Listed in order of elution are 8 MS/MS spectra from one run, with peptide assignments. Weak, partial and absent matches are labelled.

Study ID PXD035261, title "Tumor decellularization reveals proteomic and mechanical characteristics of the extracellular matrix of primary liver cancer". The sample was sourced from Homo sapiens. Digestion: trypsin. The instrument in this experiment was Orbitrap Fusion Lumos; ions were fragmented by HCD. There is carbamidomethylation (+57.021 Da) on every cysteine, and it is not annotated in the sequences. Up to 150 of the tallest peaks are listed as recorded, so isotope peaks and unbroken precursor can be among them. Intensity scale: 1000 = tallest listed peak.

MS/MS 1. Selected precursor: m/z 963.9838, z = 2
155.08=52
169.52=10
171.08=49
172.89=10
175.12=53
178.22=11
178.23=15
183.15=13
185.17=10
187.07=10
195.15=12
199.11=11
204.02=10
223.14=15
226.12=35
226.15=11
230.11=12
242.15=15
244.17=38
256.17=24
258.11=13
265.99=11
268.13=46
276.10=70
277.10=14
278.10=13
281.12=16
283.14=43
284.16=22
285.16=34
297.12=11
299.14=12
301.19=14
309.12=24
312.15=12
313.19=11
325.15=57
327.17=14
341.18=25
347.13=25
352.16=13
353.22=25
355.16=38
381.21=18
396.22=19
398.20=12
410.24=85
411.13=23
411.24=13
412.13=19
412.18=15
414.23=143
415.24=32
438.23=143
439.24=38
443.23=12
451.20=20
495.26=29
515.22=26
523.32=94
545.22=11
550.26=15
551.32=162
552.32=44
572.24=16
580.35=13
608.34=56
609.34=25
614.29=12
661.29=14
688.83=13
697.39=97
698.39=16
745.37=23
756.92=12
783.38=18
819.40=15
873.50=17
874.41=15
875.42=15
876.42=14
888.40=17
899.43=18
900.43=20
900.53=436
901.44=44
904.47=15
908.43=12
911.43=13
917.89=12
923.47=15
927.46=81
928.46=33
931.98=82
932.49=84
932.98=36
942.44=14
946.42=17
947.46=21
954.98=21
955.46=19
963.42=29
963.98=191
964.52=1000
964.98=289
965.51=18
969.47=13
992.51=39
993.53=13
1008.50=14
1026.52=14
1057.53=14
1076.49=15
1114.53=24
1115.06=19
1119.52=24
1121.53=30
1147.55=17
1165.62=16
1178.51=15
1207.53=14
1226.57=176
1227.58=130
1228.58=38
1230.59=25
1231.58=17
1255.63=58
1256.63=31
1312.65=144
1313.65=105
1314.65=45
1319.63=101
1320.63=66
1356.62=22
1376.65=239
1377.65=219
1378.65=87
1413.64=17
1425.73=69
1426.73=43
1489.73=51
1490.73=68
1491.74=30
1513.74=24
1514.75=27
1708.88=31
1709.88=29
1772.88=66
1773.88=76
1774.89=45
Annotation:
- 244.17: y2
- 301.19: y3
- 414.23: y4
- 697.39: y7
- 901.44: y9
- 1121.53: y11
- 1319.63: y13
- 1376.65: y14
- 688.83: y14 2+
- 1489.73: y15
- 745.37: y15 2+
- 1772.88: y18
- 155.08: b2
- 268.13: b3
- 325.15: b4
- 438.23: b5
- 551.32: b6
- 608.34: b7
- 1026.52: b11
- 1230.59: b13
- 1513.74: b16
- 226.15: y2-H2O
- 284.16: y3-NH3
- 396.22: y4-H2O
- 1057.53: y11-CH4SO
- 1255.63: y13-CH4SO
- 1312.65: y14-CH4SO
- 1425.73: y15-CH4SO
- 1708.88: y18-CH4SO
- 410.24: a5
- 523.32: a6
- 580.35: a7
- 931.98: p-CH4SO 2+
- 954.98: p-H2O 2+
- 963.98: p 2+
- 341.18: internal GLP(+15.99)G
- 381.21: internal PP(+15.99)GL
- 411.24: a5 13C
- 415.24: y4 13C
- 439.24: b5 13C
- 552.32: b6 13C
- 609.34: b7 13C
- 698.39: y7 13C
- 932.49: p-CH4SO 2+ 13C
- 932.98: p-CH4SO 2+ 13C2
- 1256.63: y13-CH4SO 13C
- 1313.65: y14-CH4SO 13C
- 1314.65: y14-CH4SO 13C2
- 1320.63: y13 13C
- 1377.65: y14 13C
- 1378.65: y14 13C2
- 1426.73: y15-CH4SO 13C
- 1490.73: y15 13C
- 1491.74: y15 13C2
- 1514.75: b16 13C
- 1709.88: y18-CH4SO 13C
- 1773.88: y18 13C
- 1774.89: y18 13C2
What it could be:
  GPP(+15.99)GLIGPTGYGM(+15.99)P(+15.99)GLP(+15.99)GPK | leaning

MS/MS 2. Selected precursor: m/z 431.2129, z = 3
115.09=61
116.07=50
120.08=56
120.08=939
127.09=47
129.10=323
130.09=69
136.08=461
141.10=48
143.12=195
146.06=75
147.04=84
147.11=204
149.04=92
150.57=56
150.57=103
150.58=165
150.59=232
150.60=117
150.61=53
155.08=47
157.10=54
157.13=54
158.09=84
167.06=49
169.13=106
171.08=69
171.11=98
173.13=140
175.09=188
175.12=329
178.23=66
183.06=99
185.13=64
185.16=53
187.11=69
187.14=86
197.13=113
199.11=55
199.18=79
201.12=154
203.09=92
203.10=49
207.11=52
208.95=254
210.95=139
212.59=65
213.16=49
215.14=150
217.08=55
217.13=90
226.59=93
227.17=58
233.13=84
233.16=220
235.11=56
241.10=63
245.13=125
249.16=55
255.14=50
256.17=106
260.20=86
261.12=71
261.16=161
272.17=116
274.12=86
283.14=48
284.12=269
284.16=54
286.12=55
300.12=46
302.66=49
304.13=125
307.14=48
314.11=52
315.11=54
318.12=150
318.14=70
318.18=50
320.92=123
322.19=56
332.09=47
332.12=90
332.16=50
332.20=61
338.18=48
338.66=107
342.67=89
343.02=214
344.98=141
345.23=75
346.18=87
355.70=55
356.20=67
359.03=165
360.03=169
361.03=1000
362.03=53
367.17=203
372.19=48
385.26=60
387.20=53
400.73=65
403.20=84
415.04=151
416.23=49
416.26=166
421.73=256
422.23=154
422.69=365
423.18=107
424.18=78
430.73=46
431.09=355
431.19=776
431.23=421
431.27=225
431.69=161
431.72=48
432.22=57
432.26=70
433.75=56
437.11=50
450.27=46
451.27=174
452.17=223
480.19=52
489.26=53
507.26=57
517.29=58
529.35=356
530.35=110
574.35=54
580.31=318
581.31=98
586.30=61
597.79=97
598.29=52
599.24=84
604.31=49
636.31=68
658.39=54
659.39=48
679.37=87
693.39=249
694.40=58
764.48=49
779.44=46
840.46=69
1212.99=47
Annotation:
- 175.12: y1
- 338.18: y2
- 451.27: y3
- 580.31: y4
- 693.39: y5
- 840.46: y6
- 489.26: y7 2+
- 597.79: y9 2+
- 155.08: b2
- 315.11: b3
- 452.17: b4
- 226.59: b4 2+
- 599.24: b5
- 300.12: b5 2+
- 158.09: y1-NH3
- 127.09: a2
- 424.18: a4
- 120.08: imm F
- 136.08: imm Y
- 581.31: y4 13C
- 598.29: y9 2+ 13C
- 694.40: y5 13C
What it could be:
  PGCHFLELYR | confident
Calculated monoisotopic mass: 1290.6179 Da
From protein: Hepatic triacylglycerol lipase (LIPC, P11150)

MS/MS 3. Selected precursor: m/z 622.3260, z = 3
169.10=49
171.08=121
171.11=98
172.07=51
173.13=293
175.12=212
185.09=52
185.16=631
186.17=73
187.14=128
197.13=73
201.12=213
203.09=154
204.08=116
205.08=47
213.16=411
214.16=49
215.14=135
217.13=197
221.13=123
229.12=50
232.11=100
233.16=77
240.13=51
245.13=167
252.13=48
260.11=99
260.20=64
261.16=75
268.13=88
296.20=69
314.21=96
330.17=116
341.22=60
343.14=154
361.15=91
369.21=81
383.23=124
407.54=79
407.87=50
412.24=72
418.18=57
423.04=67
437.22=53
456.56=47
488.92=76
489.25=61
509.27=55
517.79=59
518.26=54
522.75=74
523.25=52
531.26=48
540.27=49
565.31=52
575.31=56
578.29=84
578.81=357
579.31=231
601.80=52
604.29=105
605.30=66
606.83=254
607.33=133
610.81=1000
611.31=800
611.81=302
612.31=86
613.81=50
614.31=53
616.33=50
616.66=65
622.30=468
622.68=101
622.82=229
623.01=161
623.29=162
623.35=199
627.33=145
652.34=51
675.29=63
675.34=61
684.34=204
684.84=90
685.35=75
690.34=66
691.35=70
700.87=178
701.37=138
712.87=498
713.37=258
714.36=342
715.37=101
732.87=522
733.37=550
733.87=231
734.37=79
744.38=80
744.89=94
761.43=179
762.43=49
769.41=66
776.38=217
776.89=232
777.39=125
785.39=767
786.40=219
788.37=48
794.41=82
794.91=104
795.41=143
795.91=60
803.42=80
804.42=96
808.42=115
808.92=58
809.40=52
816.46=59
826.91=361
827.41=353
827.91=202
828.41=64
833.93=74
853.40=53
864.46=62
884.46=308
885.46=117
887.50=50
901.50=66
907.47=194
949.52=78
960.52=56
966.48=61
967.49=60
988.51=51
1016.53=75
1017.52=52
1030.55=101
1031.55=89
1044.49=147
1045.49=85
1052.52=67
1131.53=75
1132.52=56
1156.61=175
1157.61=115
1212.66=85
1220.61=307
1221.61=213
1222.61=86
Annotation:
- 175.12: y1
- 437.22: y3
- 565.31: y4
- 761.43: y6
- 1052.52: y9
- 1220.61: y11
- 610.81: y11 2+
- 684.34: y12 2+
- 732.87: y13 2+
- 776.38: y14 2+
- 826.91: y15 2+
- 213.16: b2
- 314.21: b3
- 988.51: y9-CH4SO
- 1156.61: y11-CH4SO
- 578.81: y11-CH4SO 2+
- 601.80: y11-H2O 2+
- 652.34: y12-CH4SO 2+
- 675.34: y12-H2O 2+
- 700.87: y13-CH4SO 2+
- 744.38: y14-CH4SO 2+
- 794.91: y15-CH4SO 2+
- 296.20: b3-H2O
- 383.23: b4-H2O
- 185.16: a2
- 616.33: p-H2O 3+
- 186.17: a2 13C
- 214.16: b2 13C
- 579.31: y11-CH4SO 2+ 13C
- 611.31: y11 2+ 13C
- 611.81: y11 2+ 13C2
- 612.31: y11 2+ 13C3
- 616.66: p-H2O 3+ 13C
- 684.84: y12 2+ 13C
- 685.35: y12 2+ 13C2
- 701.37: y13-CH4SO 2+ 13C
- 733.37: y13 2+ 13C
- 733.87: y13 2+ 13C2
- 734.37: y13 2+ 13C3
- 744.89: y14-CH4SO 2+ 13C
- 762.43: y6 13C
- 776.89: y14 2+ 13C
- 777.39: y14 2+ 13C2
- 795.41: y15-CH4SO 2+ 13C
- 795.91: y15-CH4SO 2+ 13C2
- 827.41: y15 2+ 13C
- 827.91: y15 2+ 13C2
- 828.41: y15 2+ 13C3
- 1157.61: y11-CH4SO 13C
- 1221.61: y11 13C
- 1222.61: y11 13C2
What it could be:
  VLTSPFPASGM(+15.99)PVKFDR | confident
Calculated monoisotopic mass: 1863.9553 Da
From protein: Collagen alpha-2(VIII) chain (COL8A2, P25067)

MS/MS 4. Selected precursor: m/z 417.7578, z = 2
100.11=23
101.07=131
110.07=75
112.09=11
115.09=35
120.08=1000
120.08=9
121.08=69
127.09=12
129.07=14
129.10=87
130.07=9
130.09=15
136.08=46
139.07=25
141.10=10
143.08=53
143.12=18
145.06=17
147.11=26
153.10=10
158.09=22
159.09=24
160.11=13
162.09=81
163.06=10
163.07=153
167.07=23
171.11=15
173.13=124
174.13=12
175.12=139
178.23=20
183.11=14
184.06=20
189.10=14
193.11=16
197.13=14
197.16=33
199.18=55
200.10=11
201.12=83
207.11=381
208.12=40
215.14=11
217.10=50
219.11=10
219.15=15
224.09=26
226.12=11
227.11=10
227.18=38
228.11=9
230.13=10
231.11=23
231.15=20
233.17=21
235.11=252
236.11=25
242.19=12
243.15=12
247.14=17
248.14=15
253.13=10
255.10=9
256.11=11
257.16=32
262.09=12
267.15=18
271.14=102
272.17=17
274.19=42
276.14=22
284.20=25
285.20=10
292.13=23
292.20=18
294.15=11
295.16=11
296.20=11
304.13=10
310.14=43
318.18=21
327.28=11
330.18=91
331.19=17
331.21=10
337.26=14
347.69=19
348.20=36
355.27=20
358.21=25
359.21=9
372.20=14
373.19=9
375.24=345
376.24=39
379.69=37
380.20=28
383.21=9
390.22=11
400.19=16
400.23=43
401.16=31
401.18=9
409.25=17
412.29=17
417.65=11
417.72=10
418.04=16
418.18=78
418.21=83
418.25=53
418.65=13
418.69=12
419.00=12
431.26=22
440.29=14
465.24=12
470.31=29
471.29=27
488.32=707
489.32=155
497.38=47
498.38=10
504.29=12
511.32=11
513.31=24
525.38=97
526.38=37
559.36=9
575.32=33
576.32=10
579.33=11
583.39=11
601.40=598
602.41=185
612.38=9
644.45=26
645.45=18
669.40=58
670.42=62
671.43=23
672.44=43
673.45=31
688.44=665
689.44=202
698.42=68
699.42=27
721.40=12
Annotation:
- 163.07: y2
- 310.14: y3
- 242.19: b2
- 355.27: b3
- 412.29: b4
- 525.38: b5
- 672.44: b6
- 145.06: y2-H2O
- 292.13: y3-H2O
- 575.32: y6-H2O
- 337.26: b3-H2O
- 327.28: a3
- 497.38: a5
- 644.45: a6
- 284.20: internal IIG
- 318.18: internal GIF
- 431.26: internal IGIF
- 120.08: imm F
- 121.08: imm F 13C
- 285.20: internal IIG 13C
- 498.38: a5 13C
- 526.38: b5 13C
- 576.32: y6-H2O 13C
- 645.45: a6 13C
- 673.45: b6 13C
What it could be:
  KIIGIFSG | tentative

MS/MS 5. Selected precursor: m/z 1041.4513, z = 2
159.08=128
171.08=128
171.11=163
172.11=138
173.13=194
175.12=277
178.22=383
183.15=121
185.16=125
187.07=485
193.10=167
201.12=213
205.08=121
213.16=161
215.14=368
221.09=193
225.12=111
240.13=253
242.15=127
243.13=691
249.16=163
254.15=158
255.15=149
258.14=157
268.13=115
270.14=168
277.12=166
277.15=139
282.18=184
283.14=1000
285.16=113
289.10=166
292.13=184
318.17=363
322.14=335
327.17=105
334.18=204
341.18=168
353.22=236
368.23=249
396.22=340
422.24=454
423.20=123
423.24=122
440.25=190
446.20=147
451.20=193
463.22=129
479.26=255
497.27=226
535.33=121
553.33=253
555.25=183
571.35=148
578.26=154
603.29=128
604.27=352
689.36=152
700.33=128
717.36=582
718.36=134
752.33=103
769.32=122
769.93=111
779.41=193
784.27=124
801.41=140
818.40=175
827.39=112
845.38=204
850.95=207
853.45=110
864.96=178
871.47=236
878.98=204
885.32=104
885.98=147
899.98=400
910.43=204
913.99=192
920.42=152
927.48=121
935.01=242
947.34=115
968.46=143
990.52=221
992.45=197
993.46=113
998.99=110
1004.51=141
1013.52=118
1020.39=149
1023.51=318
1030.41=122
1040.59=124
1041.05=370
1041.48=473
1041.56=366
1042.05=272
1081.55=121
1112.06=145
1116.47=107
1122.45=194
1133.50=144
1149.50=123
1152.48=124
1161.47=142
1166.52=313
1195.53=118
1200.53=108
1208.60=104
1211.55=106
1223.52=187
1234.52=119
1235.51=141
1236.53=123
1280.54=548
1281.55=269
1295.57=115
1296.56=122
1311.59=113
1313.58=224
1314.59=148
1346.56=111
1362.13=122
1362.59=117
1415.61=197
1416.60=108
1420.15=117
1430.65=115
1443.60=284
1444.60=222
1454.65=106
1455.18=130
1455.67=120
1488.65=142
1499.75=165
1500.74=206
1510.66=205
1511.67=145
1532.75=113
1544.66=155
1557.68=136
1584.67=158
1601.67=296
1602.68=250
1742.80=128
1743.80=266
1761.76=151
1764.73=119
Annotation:
- 205.08: y2
- 318.17: y3
- 769.32: y7
- 159.08: b2
- 322.14: b3
- 604.27: b6
- 717.36: b7
- 818.40: b8
- 1166.52: b11
- 1313.58: b12
- 1544.66: b14
- 1601.67: b15
- 1764.73: b16
- 187.07: y2-H2O
- 463.22: y4-H2O
- 700.33: b7-NH3
- 1295.57: b12-H2O
- 1296.56: b12-NH3
- 689.36: a7
- 718.36: b7 13C
- 1314.59: b12 13C
- 1602.68: b15 13C
What it could be:
  SAYPGQITSNM(+15.99)FCAGYLEG | confident
Calculated monoisotopic mass: 2080.8870 Da
From protein: Serine protease 1 (PRSS1, P00760)

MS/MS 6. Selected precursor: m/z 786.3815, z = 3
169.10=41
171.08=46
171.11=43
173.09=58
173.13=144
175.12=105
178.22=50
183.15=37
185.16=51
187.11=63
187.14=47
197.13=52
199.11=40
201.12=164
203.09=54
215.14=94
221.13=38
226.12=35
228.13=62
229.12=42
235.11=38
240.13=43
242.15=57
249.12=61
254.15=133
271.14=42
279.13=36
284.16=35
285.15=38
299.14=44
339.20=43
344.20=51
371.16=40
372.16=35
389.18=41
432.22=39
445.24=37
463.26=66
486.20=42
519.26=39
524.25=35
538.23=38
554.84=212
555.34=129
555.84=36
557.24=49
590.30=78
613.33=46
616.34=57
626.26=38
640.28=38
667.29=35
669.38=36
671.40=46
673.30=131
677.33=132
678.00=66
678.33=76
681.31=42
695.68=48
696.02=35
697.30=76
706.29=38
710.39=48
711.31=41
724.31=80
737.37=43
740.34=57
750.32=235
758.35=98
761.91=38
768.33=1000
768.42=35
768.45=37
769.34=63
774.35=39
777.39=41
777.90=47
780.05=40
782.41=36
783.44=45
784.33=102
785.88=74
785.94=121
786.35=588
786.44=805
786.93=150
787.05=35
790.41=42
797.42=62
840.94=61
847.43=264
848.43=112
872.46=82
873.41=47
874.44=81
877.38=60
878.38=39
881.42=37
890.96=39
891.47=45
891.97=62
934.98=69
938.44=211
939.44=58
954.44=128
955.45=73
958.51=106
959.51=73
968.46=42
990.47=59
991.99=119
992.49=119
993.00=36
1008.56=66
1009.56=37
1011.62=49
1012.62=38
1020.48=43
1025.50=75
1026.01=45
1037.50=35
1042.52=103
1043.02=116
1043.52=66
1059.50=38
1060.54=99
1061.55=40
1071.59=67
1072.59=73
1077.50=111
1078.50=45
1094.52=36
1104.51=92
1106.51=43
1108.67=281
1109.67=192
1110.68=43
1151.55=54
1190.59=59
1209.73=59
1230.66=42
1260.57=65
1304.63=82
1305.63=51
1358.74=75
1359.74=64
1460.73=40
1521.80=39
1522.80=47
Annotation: none
What it could be: no reliable match

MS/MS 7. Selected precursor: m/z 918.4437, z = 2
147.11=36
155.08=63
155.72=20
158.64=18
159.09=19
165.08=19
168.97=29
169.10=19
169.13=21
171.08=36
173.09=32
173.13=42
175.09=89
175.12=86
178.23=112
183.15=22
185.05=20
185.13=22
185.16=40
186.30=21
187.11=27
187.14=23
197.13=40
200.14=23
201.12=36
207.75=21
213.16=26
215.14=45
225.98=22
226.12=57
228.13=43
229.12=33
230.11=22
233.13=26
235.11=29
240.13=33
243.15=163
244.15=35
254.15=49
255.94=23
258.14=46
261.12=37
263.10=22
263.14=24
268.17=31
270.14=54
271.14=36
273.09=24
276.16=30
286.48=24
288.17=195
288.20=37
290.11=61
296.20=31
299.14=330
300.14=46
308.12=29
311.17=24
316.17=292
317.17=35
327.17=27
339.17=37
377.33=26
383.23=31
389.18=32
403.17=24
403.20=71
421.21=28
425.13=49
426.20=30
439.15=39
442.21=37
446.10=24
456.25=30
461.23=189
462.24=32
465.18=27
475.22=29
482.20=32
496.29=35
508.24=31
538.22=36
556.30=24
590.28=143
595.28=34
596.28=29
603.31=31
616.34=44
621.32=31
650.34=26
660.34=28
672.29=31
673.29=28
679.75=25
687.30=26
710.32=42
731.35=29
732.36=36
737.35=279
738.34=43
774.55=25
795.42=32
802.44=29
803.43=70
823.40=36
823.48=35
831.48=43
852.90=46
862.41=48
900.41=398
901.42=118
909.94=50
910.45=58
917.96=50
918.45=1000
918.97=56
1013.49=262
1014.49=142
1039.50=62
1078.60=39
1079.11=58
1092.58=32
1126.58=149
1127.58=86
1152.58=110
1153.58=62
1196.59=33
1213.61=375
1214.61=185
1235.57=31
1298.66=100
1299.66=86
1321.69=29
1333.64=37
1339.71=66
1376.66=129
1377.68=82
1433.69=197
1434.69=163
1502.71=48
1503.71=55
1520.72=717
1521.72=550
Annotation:
- 147.11: y1
- 276.16: y2
- 461.23: y4
- 590.28: y5
- 737.35: y6
- 900.41: y7
- 1013.49: y8
- 1126.58: y9
- 1213.61: y10
- 1376.66: y11
- 1433.69: y12
- 1520.72: y13
- 316.17: b2
- 403.20: b3
- 710.32: b6
- 823.40: b7
- 258.14: y2-H2O
- 1196.59: y10-NH3
- 1502.71: y13-H2O
- 1503.71: y13-NH3
- 852.90: y14-H2O 2+
- 442.21: b4-H2O
- 288.17: a2
- 909.94: p-NH3 2+
- 173.13: internal SL-CO
- 201.12: internal SL
- 290.11: internal W(+15.99)S
- 308.12: internal SGY
- 421.21: internal GYSL
- 159.09: imm W
- 317.17: b2 13C
- 462.24: y4 13C
- 738.34: y6 13C
- 901.42: y7 13C
- 1014.49: y8 13C
- 1127.58: y9 13C
- 1214.61: y10 13C
- 1377.68: y11 13C
- 1434.69: y12 13C
- 1521.72: y13 13C
What it could be:
  LW(+15.99)SGYSLLYFEGQEK | leaning

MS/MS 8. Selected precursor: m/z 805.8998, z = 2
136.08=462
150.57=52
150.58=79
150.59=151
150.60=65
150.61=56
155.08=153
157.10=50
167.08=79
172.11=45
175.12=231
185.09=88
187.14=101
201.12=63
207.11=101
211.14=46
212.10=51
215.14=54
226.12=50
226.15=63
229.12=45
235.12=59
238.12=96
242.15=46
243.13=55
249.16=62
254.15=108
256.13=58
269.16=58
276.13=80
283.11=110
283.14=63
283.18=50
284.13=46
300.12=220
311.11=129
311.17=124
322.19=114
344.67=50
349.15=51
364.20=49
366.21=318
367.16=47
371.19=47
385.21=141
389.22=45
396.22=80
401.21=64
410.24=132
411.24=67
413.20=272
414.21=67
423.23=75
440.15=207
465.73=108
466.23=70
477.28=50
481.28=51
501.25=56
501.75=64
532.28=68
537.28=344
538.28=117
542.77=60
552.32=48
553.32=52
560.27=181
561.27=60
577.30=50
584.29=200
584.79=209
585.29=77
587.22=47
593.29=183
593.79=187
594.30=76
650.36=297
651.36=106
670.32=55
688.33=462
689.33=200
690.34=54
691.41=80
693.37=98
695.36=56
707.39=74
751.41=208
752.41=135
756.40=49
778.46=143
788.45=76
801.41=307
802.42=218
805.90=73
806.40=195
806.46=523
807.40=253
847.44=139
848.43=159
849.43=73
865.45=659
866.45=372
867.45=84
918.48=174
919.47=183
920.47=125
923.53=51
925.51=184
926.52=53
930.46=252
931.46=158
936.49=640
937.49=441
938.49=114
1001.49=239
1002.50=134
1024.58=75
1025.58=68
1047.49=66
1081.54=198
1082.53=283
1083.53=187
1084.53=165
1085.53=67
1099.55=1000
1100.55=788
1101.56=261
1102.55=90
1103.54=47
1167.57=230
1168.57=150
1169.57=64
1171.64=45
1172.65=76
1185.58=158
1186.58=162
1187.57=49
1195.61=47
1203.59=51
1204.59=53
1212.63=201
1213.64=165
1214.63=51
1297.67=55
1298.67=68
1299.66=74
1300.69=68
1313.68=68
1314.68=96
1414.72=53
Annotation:
- 269.16: y2
- 366.21: y3
- 925.51: y8
- 1024.58: y9
- 1171.64: y10
- 1300.69: y11
- 311.11: b2
- 440.15: b3
- 587.22: b4
- 283.11: a2
- 805.90: p 2+
- 136.08: imm Y
- 926.52: y8 13C
- 1025.58: y9 13C
What it could be:
  M(+15.99)YEFVGLEFLPHL | leaning